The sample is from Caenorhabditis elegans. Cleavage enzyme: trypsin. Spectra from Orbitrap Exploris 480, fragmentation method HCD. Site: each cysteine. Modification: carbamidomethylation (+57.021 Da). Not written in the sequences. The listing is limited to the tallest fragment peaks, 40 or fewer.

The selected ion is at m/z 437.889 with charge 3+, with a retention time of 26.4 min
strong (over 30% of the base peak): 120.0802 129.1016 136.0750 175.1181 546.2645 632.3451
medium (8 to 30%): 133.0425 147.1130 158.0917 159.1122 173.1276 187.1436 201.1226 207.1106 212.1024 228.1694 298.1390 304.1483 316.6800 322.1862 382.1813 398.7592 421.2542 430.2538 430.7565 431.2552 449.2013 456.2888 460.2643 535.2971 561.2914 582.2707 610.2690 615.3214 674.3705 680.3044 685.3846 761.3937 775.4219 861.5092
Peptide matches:
1. VKEYCPNVFR, near certain
Modifications: only the fixed ones | Chemical formula: C59H90N16O16S | Monoisotopic mass: 1310.6441 Da | Matched intensity: 50% | Backbone bonds with an ion: 6 of 9 | Source protein: 1-phosphatidylinositol-5-phosphate 4-kinase (ppk-2, Q9BL73) | Residues: 84-93 | Protein's organism: Caenorhabditis elegans | Observed mass: 1310.645 Da
Peak labels: 136.0750 = immonium Y | 120.0802 = immonium F | 632.3451 = y(5) | 175.1181 = y(1) | 322.1862 = y(2) | 133.0425 = immonium C(cam) | 615.3214 = y(5)-17 | 535.2971 = y(4) | 421.2542 = y(3) | 212.1024 = int. PN | 316.6800 = y(5)^2 | 680.3044 = b(5) | 158.0917 = y(1)-17 | 228.1694 = b(2)